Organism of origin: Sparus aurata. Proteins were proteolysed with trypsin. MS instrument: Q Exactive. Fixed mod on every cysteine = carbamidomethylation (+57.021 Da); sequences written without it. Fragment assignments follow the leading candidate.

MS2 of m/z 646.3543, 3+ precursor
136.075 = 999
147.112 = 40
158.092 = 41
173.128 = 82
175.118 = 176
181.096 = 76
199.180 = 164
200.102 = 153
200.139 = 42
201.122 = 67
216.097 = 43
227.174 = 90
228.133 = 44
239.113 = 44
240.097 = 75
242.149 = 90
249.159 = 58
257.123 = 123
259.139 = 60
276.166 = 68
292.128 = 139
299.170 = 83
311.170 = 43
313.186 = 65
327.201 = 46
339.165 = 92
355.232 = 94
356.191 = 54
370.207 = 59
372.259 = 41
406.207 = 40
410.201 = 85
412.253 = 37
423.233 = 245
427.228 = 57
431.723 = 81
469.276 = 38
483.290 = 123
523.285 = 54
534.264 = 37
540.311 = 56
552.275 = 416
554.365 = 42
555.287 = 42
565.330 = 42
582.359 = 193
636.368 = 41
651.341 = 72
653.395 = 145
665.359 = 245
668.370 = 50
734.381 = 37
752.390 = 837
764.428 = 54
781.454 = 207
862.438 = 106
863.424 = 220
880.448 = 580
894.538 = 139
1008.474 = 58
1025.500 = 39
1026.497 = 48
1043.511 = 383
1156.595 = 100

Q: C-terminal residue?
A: R (arginine).

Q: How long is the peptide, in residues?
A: 16 residues.

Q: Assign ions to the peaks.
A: 175.118 y1 +R | 276.166 y2 +T | 423.233 y3 +F | 552.275 y4 +E | 665.359 y5 +I | 752.390 y6 +S | 880.448 y7 +Q | 1043.511 y8 +Y | 1156.595 y9 +I | 227.174 b2 +LL | 355.232 b3 +Q | 483.290 b4 +Q | 582.359 b5 +V | 653.395 b6 +A | 781.454 b7 +Q | 894.538 b8 +I | 158.092 y1-NH3 | 259.139 y2-NH3 | 406.207 y3-NH3 | 534.264 y4-H2O | 734.381 y6-H2O | 862.438 y7-H2O | 863.424 y7-NH3 | 431.723 y7-H2O^2+ | 1025.500 y8-H2O | 565.330 b5-NH3 | 636.368 b6-NH3 | 764.428 b7-NH3 | 199.180 a2 | 554.365 a5 | 173.128 SI-CO internal | 200.102 AQ internal | 200.139 QV-CO internal | 201.122 SI internal | 216.097 QS internal | 228.133 QV internal | 242.149 LQ internal | 257.123 QQ internal | 292.128 YQ internal | 299.170 QVA internal | 313.186 AQI internal | 356.191 QQV internal | 370.207 LQQ internal | 412.253 VAQI internal | 427.228 QQVA internal | 469.276 LQQV internal | 136.075 immonium Y | 1026.497 y8-H2O iso1

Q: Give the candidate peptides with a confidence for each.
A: LLQQVAQIYQSIEFTR, confident

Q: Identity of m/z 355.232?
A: What appears at m/z 355.232 is b3, namely the first 3 residues (LLQ), charge 1+.

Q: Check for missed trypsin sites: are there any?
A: No missed sites.

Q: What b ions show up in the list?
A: b2, b3, b4, b5, b6, b7 and b8.